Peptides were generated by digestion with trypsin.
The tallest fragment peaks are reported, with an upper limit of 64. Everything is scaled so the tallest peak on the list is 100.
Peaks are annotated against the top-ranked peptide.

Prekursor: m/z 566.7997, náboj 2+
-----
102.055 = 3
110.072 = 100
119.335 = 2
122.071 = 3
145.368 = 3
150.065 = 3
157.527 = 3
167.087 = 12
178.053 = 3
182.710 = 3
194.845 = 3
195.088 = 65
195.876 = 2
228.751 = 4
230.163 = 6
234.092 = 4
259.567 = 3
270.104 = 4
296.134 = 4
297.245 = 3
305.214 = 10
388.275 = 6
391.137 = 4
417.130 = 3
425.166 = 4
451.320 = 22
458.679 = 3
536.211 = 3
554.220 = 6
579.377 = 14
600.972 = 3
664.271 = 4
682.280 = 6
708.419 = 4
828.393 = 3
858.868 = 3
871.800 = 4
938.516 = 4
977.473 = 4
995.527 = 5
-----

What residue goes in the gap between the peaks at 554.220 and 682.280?
gap=128.060; residue=glutamine (Q); residue mass=128.059

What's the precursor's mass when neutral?
It is 1131.585 Da, since (m/z − 1.00728) × 2 gives that value.

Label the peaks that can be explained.
| m/z | ion |
|---|---|
| 451.320 | y1 |
| 579.377 | y2 |
| 708.419 | y3 |
| 938.516 | y5 |
| 995.527 | y6 |
| 195.088 | b2 |
| 296.134 | b3 |
| 554.220 | b5 |
| 682.280 | b6 |
| 536.211 | b5-18 |
| 664.271 | b6-18 |
| 102.055 | immonium E |
| 110.072 | immonium H |
| 305.214 | cleaved tag |

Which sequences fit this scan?
HGTEEQK(+304.21) (confidence 99%)

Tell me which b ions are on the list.
b2, b3, b5 and b6.

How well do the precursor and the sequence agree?
The m/z should be 566.7995 in theory, so the error is +0.3 ppm.

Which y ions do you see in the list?
y1, y2, y3, y5 and y6.